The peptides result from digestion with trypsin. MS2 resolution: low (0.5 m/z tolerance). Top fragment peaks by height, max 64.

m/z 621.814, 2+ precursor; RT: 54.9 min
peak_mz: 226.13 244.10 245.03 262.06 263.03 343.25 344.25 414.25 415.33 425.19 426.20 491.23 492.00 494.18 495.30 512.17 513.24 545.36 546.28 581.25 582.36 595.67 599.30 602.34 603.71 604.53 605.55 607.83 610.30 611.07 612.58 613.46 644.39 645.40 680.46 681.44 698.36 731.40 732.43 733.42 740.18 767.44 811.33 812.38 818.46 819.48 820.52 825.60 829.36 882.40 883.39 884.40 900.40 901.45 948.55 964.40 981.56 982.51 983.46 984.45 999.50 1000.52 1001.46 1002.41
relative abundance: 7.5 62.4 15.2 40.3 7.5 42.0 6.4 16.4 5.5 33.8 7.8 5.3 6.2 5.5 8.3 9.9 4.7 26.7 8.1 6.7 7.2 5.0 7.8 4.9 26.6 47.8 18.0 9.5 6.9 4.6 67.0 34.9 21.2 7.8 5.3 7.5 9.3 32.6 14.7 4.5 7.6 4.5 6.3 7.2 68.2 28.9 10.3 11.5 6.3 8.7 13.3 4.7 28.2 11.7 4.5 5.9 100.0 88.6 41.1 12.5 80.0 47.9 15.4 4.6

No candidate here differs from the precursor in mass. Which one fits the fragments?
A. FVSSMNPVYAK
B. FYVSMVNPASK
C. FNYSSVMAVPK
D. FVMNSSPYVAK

Candidate C, FNYSSVMAVPK. Matched b and y ions per candidate: 0 for A, 0 for B, 17 for C and 1 for D.

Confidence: secure, 99%
What each peak is: 343.25 = y3 | 414.25 = y4 | 545.36 = y5 | 644.39 = y6 | 731.40 = y7 | 818.46 = y8 | 981.56 = y9 | 491.23 = y9^2+ | 262.06 = b2 | 425.19 = b3 | 512.17 = b4 | 599.30 = b5 | 698.36 = b6 | 829.36 = b7 | 900.40 = b8 | 999.50 = b9 | 226.13 = y2-18 | 964.40 = y9-17 | 494.18 = b4-18 | 495.30 = b4-17 | 581.25 = b5-18 | 582.36 = b5-17 | 680.46 = b6-18 | 681.44 = b6-17 | 811.33 = b7-18 | 812.38 = b7-17 | 882.40 = b8-18 | 883.39 = b8-17 | 244.10 = y2 or b2-18 | 612.58 = precursor-18^2+ | 415.33 = y4 isotope | 426.20 = b3 isotope | 546.28 = y5 isotope | 645.40 = y6 isotope | 732.43 = y7 isotope | 819.48 = y8 isotope | 884.40 = b8-17 isotope | 901.45 = b8 isotope | 1000.52 = b9 isotope